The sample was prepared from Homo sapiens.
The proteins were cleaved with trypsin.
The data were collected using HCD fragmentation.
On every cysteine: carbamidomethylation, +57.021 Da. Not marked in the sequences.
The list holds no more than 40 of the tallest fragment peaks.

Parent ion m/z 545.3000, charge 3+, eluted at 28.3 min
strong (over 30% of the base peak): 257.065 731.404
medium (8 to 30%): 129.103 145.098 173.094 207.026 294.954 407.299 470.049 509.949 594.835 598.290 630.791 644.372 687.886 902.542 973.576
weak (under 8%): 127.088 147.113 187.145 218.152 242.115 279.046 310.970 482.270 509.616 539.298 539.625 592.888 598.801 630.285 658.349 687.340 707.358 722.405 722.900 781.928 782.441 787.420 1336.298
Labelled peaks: y14²⁺ = 731.404 | a2 = 145.098 | y13²⁺ = 687.886 | y11²⁺ = 594.835 | b2 = 173.094 | y12²⁺ = 644.372 | y1-H2O = 129.103 | y8 = 902.542 | y9 = 973.576 | y14-NH3²⁺ = 722.900 | y15²⁺ = 781.928 | p-H2O³⁺ = 539.298 | b3-H2O = 242.115 | y2 = 218.152 | p-NH3³⁺ = 539.625 | y14-H2O²⁺ = 722.405 | y1 = 147.113
Assignment: ATSSVSQAGKELEKAK, almost certain
Modified residues: none | Elemental formula: C68H120N20O26 | Matched intensity: 55% | Bonds covered: 9 of 15 | Species: Homo sapiens | Observed mass: 1632.878 Da | Residues the ladder does not order: S6-Q7, G9-K14